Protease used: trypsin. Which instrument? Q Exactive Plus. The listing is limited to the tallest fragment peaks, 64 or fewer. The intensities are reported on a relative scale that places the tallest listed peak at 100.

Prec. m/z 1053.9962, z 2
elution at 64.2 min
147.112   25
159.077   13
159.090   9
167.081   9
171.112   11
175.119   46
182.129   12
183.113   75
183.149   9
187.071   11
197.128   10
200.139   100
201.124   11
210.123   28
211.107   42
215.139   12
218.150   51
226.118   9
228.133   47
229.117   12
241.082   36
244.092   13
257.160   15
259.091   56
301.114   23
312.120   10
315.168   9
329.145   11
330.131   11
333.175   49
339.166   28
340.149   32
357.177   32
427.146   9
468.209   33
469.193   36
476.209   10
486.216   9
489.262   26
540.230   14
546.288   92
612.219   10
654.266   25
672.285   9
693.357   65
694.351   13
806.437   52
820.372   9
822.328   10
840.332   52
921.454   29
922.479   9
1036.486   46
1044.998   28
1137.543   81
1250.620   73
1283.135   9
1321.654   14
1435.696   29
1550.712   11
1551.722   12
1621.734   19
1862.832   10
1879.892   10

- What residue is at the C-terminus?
  Lysine (K).

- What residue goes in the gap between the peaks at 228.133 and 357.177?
  The gap equals 129.044 and corresponds to glutamate (E), which has a residue mass of 129.043.

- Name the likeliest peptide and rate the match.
  QVEEADNALTDDLFGGVDAK, 99%

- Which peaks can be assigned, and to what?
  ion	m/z
y1	147.112
internal AD-CO	159.077
internal AD	187.071
internal LT-H2O	197.128
a2	200.139
y2-NH3	201.124
b2-H2O	210.123
b2-NH3	211.107
internal LT	215.139
y2	218.150
b2	228.133
internal VE	229.117
internal EE-H2O	241.082
internal EE	259.091
internal ADN	301.114
internal EEA-H2O	312.120
y3-H2O	315.168
internal GGVD	329.145
internal EEA	330.131
y3	333.175
b3-H2O	339.166
b3-NH3	340.149
b3	357.177
b4-H2O	468.209
b4-NH3	469.193
b4	486.216
y5	489.262
b5-NH3	540.230
y6	546.288
b6-H2O	654.266
b6	672.285
y7	693.357
y8	806.437
b8-NH3	840.332
y9	921.454
y10	1036.486
prec-H2O^2	1044.998
y11	1137.543
y12	1250.620
y13	1321.654
y14	1435.696
y15	1550.712
y15 M+1	1551.722
y18-NH3	1862.832
y18	1879.892

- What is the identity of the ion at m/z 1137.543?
  At m/z 1137.543: y11, corresponding to the last 11 residues (TDDLFGGVDAK), charge 1+.

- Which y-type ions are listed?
  y1, y2, y3, y5, y6, y7, y8, y9, y10, y11, y12, y13, y14, y15 and y18.

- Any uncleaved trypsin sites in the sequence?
  No missed sites.

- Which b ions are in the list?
  b2, b3, b4 and b6.